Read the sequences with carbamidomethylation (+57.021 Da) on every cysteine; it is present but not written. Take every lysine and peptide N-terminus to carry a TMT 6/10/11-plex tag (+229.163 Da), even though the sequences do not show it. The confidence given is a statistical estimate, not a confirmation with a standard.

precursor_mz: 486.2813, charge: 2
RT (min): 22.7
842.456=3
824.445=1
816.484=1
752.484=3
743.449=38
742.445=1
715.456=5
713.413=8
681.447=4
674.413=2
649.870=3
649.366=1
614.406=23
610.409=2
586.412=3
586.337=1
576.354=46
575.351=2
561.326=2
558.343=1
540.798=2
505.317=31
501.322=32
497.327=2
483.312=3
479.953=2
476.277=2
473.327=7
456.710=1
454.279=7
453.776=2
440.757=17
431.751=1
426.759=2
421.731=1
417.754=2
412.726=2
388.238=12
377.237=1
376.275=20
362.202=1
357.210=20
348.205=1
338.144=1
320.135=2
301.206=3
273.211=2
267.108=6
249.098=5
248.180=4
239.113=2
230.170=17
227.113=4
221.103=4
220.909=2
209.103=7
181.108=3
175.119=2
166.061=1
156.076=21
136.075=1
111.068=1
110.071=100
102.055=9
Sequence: M[+15.9949]ALLAAH
Chance of being right: 0.40
Explained peaks:
* 110.071 = H immonium
* 156.076 = y1
* 209.103 = y2-H2O
* 227.113 = y2
* 230.170 = cleaved tag
* 454.279 = precursor-CH4SO(2+)
* 497.327 = b3-CH4SO
* 561.326 = b3
* 610.409 = b4-CH4SO
* 674.413 = b4
* 681.447 = b5-CH4SO
* 752.484 = b6-CH4SO
* 816.484 = b6

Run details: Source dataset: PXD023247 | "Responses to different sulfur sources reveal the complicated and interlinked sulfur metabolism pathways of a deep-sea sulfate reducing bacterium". This one is from Oceanidesulfovibrio marinus. Conditions of this sample: run type: fraction series; strain: CS1; material: cells. Peptides were produced with trypsin as the protease. Fragmentation was carried out by HCD, with Q Exactive Plus as the instrument.